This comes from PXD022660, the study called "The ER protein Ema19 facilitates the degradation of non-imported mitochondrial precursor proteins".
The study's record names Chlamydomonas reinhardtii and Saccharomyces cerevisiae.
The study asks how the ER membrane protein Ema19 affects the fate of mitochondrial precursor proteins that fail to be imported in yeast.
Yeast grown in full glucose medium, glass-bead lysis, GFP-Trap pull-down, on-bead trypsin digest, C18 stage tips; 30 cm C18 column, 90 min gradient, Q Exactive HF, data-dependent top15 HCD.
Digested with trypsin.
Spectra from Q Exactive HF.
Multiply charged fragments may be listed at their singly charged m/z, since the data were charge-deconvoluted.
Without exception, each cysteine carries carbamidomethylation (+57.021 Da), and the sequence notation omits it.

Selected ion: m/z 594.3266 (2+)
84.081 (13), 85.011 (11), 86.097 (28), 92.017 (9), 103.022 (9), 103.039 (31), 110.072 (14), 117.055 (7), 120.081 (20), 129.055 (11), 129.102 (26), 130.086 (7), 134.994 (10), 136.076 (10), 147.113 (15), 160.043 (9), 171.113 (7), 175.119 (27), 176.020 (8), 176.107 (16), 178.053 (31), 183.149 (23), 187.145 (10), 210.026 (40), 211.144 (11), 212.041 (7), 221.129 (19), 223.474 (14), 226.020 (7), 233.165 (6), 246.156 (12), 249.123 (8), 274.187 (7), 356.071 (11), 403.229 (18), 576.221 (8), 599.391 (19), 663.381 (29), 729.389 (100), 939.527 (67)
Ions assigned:
y1	175.119
y2	246.156
y6	729.389
y8	939.527
b2	249.123
a2	221.129
immonium K-17	84.081
immonium L/I	86.097
immonium F	120.081
Candidate sequences: {"FTPLPKEEAR": "90%"}
PTMs: none | Precursor error: +3.4 ppm | Share of listed intensity explained: 40% | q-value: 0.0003 | Taxon: Saccharomyces cerevisiae | Measured neutral mass: 1186.639 Da